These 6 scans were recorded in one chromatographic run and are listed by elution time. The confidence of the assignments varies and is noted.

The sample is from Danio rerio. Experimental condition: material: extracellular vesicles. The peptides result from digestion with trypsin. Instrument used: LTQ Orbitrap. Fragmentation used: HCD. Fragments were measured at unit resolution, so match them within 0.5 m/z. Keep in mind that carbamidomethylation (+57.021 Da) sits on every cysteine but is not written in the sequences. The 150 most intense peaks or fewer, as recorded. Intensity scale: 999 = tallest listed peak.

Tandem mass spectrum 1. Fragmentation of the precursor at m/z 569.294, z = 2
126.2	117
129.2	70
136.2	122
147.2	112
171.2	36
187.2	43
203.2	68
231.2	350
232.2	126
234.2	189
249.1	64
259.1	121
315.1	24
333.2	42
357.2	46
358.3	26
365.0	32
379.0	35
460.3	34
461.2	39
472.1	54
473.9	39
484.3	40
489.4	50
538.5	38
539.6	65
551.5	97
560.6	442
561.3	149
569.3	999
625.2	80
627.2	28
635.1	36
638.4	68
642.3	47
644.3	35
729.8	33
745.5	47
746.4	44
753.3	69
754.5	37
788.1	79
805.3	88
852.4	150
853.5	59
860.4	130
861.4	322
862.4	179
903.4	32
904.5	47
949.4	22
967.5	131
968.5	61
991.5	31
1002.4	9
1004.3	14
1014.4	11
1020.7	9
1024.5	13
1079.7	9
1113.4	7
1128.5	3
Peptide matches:
  (ac)-KDVDAAYVSK	85%
Explained peaks: 147.2 y1 +K, 234.2 y2 +S, 333.2 y3 +V, 638.4 y6 +AAY, 753.3 y7 +D, 852.4 y8 +V, 967.5 y9 +D, 484.3 y9 2+, 171.2 b1 +(ac)-K, 642.3 b6, 805.3 b7 +Y, 904.5 b8 +V, 991.5 b9 +S, 129.2 y1-H2O, 315.1 y3-H2O, 949.4 y9-H2O, 625.2 b6-NH3, 357.2 a3, 472.1 a4, 560.6 parent-H2O 2+, 136.2 Y immonium, 754.5 y7 M+1, 853.5 y8 M+1, 968.5 y9 M+1

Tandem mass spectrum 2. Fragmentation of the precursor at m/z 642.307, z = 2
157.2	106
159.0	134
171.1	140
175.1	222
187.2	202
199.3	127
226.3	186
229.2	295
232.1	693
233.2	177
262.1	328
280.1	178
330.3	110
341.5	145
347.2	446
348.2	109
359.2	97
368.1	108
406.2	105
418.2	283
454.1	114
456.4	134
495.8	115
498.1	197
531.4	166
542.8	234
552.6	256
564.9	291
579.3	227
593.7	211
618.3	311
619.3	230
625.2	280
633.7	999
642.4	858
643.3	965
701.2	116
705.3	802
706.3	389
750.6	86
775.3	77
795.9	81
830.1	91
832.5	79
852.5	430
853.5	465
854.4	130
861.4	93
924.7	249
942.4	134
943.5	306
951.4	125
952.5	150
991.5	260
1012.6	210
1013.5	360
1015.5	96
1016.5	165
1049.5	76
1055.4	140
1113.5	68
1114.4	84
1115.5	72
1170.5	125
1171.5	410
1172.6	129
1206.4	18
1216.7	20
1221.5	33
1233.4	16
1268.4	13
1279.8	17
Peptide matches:
  IGTCFSSLAN(deam)GR	98%
Explained peaks: 175.1 y1 +R, 232.1 y2 +G, 347.2 y3 +N(deam), 418.2 y4 +A, 531.4 y5 +L, 618.3 y6 +S, 705.3 y7 +S, 852.5 y8 +F, 1012.6 y9 +C, 1113.5 y10 +T, 1170.5 y11 +G, 171.1 b2 +IG, 579.3 b5 +TCF, 633.7 parent-H2O 2+, 706.3 y7 M+1

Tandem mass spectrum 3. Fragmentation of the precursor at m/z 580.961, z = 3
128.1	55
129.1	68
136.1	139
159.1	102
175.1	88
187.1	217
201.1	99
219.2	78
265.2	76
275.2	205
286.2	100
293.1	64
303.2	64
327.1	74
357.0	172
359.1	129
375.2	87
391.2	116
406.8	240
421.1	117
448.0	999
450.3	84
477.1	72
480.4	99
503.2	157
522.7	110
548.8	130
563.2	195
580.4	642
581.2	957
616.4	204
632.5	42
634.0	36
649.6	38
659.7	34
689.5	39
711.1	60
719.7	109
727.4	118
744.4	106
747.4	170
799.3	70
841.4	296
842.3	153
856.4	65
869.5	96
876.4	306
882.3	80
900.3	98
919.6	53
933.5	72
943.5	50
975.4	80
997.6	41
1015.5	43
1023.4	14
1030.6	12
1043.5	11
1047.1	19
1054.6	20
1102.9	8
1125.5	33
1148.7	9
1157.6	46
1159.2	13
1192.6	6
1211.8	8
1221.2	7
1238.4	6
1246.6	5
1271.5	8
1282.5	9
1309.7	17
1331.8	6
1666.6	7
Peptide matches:
  (+26)-EFGSHSQTPQIQSIR	80%
Explained peaks: 175.1 y1 +R, 375.2 y3 +SI, 503.2 y4 +Q, 616.4 y5 +I, 744.4 y6 +Q, 841.4 y7 +P, 421.1 y7 2+, 1157.6 y10 +SQT, 719.7 y13 2+ +GSH, 480.4 y13 3+, 303.2 b2 +(+26)-EF, 799.3 b7, 900.3 b8 +T, 997.6 b9 +P, 1125.5 b10 +Q, 563.2 b10 2+, 711.1 y13-H2O 2+, 391.2 b7-H2O 2+, 882.3 b8-H2O, 128.1 a1, 275.2 a2, 727.4 b13 2+ or y6-NH3, 842.3 y7 M+1

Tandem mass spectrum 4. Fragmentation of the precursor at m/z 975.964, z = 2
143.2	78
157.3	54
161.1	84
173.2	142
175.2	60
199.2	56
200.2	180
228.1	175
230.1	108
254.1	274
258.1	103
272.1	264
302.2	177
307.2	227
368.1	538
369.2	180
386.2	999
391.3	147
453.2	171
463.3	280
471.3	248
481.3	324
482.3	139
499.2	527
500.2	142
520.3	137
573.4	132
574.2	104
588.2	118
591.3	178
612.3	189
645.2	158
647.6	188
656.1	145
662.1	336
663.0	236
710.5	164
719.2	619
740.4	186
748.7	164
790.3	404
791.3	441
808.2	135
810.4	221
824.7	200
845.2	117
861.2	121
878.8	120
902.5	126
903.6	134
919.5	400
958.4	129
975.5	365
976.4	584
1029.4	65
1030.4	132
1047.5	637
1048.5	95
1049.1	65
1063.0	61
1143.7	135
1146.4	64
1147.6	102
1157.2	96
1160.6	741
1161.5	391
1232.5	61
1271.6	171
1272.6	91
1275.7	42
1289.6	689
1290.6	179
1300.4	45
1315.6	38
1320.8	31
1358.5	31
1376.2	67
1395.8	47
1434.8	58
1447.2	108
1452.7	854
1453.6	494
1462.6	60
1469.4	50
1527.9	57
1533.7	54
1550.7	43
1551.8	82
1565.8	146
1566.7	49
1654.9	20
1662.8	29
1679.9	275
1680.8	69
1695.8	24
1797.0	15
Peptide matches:
  (ac)-TQNIYELQEAGAQGVCK	75%
Explained peaks: 307.2 y2 +CK, 463.3 y4 +GV, 591.3 y5 +Q, 719.2 y7 +GA, 790.3 y8 +A, 919.5 y9 +E, 1047.5 y10 +Q, 1160.6 y11 +L, 1289.6 y12 +E, 1452.7 y13 +Y, 1565.8 y14 +I, 1679.9 y15 +N, 272.1 b2 +(ac)-TQ, 386.2 b3 +N, 499.2 b4 +I, 791.3 b6 +YE, 1232.5 b10, 902.5 y9-NH3, 1029.4 y10-H2O, 1030.4 y10-NH3, 1662.8 y15-NH3, 254.1 b2-H2O, 368.1 b3-H2O, 481.3 b4-H2O, 471.3 a4, 1271.6 b11-H2O or y12-H2O, 500.2 b4 M+1, 1048.5 y10 M+1, 1290.6 y12 M+1, 1453.6 y13 M+1, 1566.7 y14 M+1, 1680.8 y15 M+1

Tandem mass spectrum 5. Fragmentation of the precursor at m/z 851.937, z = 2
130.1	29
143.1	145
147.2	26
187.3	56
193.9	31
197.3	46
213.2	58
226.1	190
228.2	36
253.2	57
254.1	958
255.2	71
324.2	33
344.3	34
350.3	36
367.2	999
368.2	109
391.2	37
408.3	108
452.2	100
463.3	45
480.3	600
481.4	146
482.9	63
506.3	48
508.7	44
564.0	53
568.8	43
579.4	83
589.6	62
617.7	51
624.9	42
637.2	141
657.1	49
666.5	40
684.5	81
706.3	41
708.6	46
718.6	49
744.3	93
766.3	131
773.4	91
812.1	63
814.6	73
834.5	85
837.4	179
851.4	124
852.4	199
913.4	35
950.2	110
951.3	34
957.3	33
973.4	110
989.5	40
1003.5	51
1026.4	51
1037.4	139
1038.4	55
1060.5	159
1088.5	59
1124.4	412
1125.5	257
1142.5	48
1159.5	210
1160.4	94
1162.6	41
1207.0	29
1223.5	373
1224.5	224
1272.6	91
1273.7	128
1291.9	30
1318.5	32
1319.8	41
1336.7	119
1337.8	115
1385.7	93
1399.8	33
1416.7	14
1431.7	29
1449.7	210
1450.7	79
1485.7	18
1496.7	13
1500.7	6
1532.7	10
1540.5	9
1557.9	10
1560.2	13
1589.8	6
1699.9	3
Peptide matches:
  (+26)-VQLIVSSIAENDNM(ox)K	85%
Explained peaks: 147.2 y1 +K, 408.3 y3 +NM(ox), 637.2 y5 +ND, 766.3 y6 +E, 837.4 y7 +A, 950.2 y8 +I, 1037.4 y9 +S, 1124.4 y10 +S, 1223.5 y11 +V, 1336.7 y12 +I, 1449.7 y13 +L, 254.1 b2 +(+26)-VQ, 367.2 b3 +L, 480.3 b4 +I, 579.4 b5 +V, 666.5 b6 +S, 130.1 y1-NH3, 391.2 y3-NH3, 506.3 y4-NH3, 1318.5 y12-H2O, 1431.7 y13-H2O, 350.3 b3-NH3, 463.3 b4-NH3, 1162.6 b11-H2O, 226.1 a2, 452.2 a4, 368.2 b3 M+1, 481.4 b4 M+1, 951.3 y8 M+1, 1038.4 y9 M+1, 1125.5 y10 M+1, 1224.5 y11 M+1, 1337.8 y12 M+1, 1450.7 y13 M+1

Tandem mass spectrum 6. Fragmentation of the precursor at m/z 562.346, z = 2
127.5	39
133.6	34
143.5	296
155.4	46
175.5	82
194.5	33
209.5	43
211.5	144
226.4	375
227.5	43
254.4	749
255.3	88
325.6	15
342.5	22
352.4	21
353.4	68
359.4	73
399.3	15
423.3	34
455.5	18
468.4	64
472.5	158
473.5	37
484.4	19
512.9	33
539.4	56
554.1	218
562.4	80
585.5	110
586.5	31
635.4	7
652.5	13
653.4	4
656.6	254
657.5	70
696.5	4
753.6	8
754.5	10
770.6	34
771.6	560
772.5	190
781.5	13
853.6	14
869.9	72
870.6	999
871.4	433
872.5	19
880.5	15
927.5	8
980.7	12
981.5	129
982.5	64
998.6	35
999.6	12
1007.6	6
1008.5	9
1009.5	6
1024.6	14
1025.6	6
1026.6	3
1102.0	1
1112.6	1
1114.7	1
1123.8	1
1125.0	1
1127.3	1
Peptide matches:
  (+26)-VQVDAILALR	90%
Explained peaks: 359.4 y3 +ALR, 472.5 y4 +L, 585.5 y5 +I, 656.6 y6 +A, 771.6 y7 +D, 870.6 y8 +V, 254.4 b2 +(+26)-VQ, 353.4 b3 +V, 468.4 b4 +D, 539.4 b5 +A, 652.5 b6 +I, 342.5 y3-NH3, 226.4 a2, 473.5 y4 M+1, 586.5 y5 M+1, 653.4 b6 M+1, 657.5 y6 M+1, 772.5 y7 M+1, 871.4 y8 M+1